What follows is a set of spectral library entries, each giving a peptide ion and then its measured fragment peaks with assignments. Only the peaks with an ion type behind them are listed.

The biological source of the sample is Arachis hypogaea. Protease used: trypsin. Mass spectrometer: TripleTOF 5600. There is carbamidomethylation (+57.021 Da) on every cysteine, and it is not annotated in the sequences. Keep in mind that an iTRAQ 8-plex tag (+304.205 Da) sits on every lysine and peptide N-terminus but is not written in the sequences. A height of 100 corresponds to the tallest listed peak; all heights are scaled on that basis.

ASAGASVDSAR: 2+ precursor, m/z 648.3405
[158.093, 9.0%] y(1)-NH3
[175.120, 32.5%] y(1)
[333.189, 100.0%] y(3)
[376.248, 48.3%] b(1)
[431.187, 8.1%] y(4)-NH3
[445.270, 10.4%] b(2)-H2O
[463.282, 16.9%] b(2)
[534.329, 8.2%] b(3)
[591.333, 8.0%] b(4)
[634.320, 7.9%] y(6)
[762.372, 28.2%] y(8)
[833.400, 20.9%] y(9)
[920.448, 54.9%] y(10)
[963.519, 15.1%] b(8)
Estimated confidence: confident